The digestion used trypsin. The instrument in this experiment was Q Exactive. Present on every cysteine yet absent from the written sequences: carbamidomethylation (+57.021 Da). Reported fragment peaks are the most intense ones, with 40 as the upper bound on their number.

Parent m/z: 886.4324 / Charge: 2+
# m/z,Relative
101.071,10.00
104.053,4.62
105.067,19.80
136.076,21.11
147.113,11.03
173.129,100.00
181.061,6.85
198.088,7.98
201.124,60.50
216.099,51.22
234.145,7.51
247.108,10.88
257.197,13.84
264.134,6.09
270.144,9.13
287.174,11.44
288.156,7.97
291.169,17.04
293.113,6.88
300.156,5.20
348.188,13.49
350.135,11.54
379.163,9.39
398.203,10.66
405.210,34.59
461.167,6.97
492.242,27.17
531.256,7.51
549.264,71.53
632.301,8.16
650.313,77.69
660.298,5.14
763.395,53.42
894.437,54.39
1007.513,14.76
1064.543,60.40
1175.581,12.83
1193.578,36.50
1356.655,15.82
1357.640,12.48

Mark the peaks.
  147.113 y1 +K
  234.145 y2 +S
  291.169 y3 +G
  348.188 y4 +G
  405.210 y5 +G
  492.242 y6 +S
  549.264 y7 +G
  650.313 y8 +T
  763.395 y9 +L
  894.437 y10 +M
  1007.513 y11 +L
  1064.543 y12 +G
  1193.578 y13 +E
  1356.655 y14 +Y
  201.124 b2 +SL
  288.156 b3 +S
  531.256 y7-H2O
  632.301 y8-H2O
  1175.581 y13-H2O
  270.144 b3-H2O
  398.203 b4-H2O
  173.129 a2
  198.088 internal SQ-H2O
  216.099 internal SQ
  293.113 internal YE
  300.156 internal EGL
  350.135 internal YEG
  379.163 internal SQY
  101.071 Q immonium
  104.053 M immonium
  136.076 Y immonium

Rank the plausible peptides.
SLSQYEGLMLTGSGGGSK (prob. 99%)

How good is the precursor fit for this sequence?
Calculated m/z 886.4302 implies an error of +2.5 ppm.

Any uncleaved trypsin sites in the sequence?
The peptide contains none.

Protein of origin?
Ser/Thr phosphatase family protein (FUT82_10335, A0A0B7GWH9, Treponema phagedenis), residues 84 to 101.